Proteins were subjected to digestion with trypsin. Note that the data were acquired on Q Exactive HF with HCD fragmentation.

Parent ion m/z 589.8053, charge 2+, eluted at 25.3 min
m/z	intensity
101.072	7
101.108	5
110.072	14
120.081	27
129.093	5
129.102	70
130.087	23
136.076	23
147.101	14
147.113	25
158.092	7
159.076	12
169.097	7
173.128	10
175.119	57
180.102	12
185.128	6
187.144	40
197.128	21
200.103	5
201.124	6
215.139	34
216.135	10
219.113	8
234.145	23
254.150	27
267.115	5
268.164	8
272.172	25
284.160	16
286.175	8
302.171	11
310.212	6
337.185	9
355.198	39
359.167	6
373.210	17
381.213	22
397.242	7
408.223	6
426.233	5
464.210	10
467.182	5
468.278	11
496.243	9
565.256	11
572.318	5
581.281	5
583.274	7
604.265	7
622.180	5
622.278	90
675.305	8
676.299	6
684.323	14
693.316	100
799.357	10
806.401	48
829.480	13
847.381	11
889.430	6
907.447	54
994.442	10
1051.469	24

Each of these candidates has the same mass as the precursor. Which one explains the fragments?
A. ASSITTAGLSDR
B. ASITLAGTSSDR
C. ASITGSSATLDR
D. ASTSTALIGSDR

Answer: B

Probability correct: 99%
Matched peaks: 158.092 = y1-NH3, 159.076 = b2, 173.128 = int(SI-CO), 175.119 = y1, 185.128 = int(LA), 187.144 = int(IT-CO), 197.128 = int(IT-H2O), 201.124 = int(SI), 215.139 = int(IT), 254.150 = b3-H2O, 268.164 = int(TLA-H2O), 284.160 = int(SIT-H2O), 286.175 = int(TLA), 302.171 = int(SIT), 355.198 = b4-H2O, 359.167 = y3-H2O, 373.210 = b4, 464.210 = y4, 468.278 = b5-H2O, 565.256 = y5, 604.265 = y6-H2O, 622.278 = y6, 675.305 = y7-H2O, 693.316 = y7, 806.401 = y8, 889.430 = y9-H2O, 907.447 = y9
Probably mixed in: KGFYTSDFSK, charge 2, m/z 590.29; its peaks: 147.113 = y1, 234.145 = y2, 381.213 = y3, 496.243 = y4, 583.274 = y5, 684.323 = y6, 799.357 = b7, 847.381 = y7, 1051.469 = y9